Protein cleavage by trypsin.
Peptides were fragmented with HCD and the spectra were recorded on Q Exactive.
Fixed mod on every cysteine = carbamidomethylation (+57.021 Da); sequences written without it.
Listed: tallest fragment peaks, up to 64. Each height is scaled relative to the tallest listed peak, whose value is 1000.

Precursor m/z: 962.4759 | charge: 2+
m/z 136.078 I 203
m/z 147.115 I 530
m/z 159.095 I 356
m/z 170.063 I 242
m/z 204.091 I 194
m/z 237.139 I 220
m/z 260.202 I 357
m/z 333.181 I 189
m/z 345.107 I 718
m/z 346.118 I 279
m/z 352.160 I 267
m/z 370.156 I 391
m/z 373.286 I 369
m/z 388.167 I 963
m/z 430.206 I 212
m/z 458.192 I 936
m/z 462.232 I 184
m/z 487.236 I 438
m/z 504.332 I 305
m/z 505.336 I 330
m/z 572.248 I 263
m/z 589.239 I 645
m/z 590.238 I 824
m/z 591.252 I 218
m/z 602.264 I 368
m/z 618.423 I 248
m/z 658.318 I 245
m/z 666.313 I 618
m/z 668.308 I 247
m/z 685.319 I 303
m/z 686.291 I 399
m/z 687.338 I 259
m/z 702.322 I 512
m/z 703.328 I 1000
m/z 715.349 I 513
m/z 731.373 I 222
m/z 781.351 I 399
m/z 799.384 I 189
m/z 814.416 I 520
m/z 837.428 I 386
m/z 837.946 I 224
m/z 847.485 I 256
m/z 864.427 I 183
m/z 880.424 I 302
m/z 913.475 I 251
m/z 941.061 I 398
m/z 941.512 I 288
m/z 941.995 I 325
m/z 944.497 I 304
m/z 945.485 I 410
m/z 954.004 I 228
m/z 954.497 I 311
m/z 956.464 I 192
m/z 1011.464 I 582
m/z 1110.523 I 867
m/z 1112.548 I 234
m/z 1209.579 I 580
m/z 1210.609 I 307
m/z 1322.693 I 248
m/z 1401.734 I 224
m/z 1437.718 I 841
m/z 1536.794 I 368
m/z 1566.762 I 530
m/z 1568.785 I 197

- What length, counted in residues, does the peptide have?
  Residues: 17.

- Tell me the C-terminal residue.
  Lysine, i.e. K.

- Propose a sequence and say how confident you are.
  YSHVDLVVMVDGFEGEK - 99%

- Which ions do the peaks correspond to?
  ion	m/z
b3+	388.17
y10+	1110.52
y13+	1437.72
y6+	666.31
y9+	1011.46
y11+	1209.58
y1+	147.12
b7+	814.42
b6+	715.35
b4+	487.24
y7+	781.35
b3-H2O+	370.16
y15++	837.43
b5+	602.26
y14+	1536.79
y8+	880.42
b8+	913.48
y12+	1322.69
b12++	658.32
immonium Y	136.08
y3+	333.18
y4+	462.23

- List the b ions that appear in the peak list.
  b3, b4, b5, b6, b7, b8 and b12.